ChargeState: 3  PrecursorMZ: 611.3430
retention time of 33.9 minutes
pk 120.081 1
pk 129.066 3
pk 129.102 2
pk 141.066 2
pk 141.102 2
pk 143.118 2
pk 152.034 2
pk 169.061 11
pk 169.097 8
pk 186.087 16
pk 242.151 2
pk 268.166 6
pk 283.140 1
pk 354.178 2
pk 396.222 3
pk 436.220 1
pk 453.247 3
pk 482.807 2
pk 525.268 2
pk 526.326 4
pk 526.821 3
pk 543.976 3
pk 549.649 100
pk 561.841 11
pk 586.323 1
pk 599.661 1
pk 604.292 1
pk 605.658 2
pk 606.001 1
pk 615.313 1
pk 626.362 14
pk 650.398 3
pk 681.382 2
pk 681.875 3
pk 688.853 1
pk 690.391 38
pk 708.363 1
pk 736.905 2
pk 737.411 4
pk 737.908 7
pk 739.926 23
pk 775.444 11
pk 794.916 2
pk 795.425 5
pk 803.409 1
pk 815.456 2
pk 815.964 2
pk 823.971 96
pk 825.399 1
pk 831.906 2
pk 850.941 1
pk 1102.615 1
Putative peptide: GQPAVQEASPGVLLRGPR (good, 90%)
PTMs: none; Calculated mass: 1831.0064 Da; Error: +0.4 ppm
Assignments: 141.102 [internal-PA-CO]; 169.061 [b2-NH3]; 169.097 [internal-PA]; 186.087 [b2]; 268.166 [internal-PAV]; 283.140 [b3]; 354.178 [b4]; 396.222 [internal-QPAV]; 436.220 [b5-NH3]; 453.247 [b5]; 482.807 [y9(2+)]; 525.268 [internal-PAVQE]; 526.326 [y10(2+)]; 549.649 [y16(3+)]; 561.841 [y11(2+)]; 626.362 [y12(2+)]; 681.382 [y13-H2O(2+)]; 681.875 [y13-NH3(2+)]; 690.391 [y13(2+)]; 739.926 [y14(2+)]; 775.444 [y15(2+)]; 815.456 [y16-NH3(2+)]; 815.964 [y16-NH3(2+) 13C]; 823.971 [y16(2+)]

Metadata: Sample conditions: run type: standard. Fragmentation = HCD. The peptides are synthetic standards.